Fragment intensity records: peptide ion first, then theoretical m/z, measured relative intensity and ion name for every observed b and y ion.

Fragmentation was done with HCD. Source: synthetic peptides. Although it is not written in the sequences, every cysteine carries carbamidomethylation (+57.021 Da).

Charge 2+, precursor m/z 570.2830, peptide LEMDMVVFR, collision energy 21
175.119 <30> y1
243.134 <739> b2
322.187 <90> y2
374.174 <60> b3
421.256 <150> y3
449.220 <90> y7^2
489.201 <70> b4
513.741 <40> y8^2
520.324 <140> y4
620.242 <50> b5
651.365 <130> y5
719.310 <50> b6
766.392 <250> y6
818.379 <20> b7
897.432 <999> y7
1026.475 <120> y8

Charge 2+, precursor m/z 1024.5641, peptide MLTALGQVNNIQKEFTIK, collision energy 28
147.113 <222> y1
245.132 <222> b2
260.197 <222> y2
346.180 <222> b3
361.245 <222> y3
417.217 <555> b4
508.313 <222> y4
530.301 <333> b5
637.356 <222> y5
715.381 <222> b7
759.917 <333> y13^2
765.451 <222> y6
814.449 <222> b8
816.459 <444> y14^2
851.978 <444> y15^2
893.509 <333> y7
902.502 <555> y16^2
959.044 <111> y17^2
1120.636 <222> y9
1234.679 <555> y10
1333.747 <444> y11
1461.806 <222> y12
1518.828 <999> y13
1631.911 <222> y14
1687.884 <111> b15

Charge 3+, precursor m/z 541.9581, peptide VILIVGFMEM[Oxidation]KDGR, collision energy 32
175.119 <40> y1
213.160 <749> b2
232.140 <410> y2
311.652 <10> y5^2
326.244 <310> b3
347.167 <60> y3
439.328 <40> b4
441.694 <110> y7^2
475.262 <60> y4
515.228 <130> y8^2
543.739 <539> y9^2
593.273 <999> y10^2
622.298 <90> y5
649.815 <400> y11^2
706.357 <629> y12^2
751.340 <160> y6
762.899 <60> y13^2
882.381 <190> y7
1029.449 <90> y8
1086.471 <300> y9
1185.539 <190> y10
1298.623 <10> y11

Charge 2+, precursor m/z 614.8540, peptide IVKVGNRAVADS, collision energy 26
213.160 <150> b2
221.077 <40> y2
292.114 <20> y3
341.255 <80> b3
391.182 <20> y4
419.767 <20> b8^2
440.323 <170> b4
469.301 <190> b9^2
497.345 <20> b5
504.819 <160> b10^2
508.778 <999> y10^2
558.312 <210> y11^2
562.333 <490> b11^2
732.363 <30> y7
767.489 <10> b7
789.385 <330> y8
838.526 <20> b8
888.453 <350> y9
937.594 <50> b9
1008.631 <20> b10
1016.548 <200> y10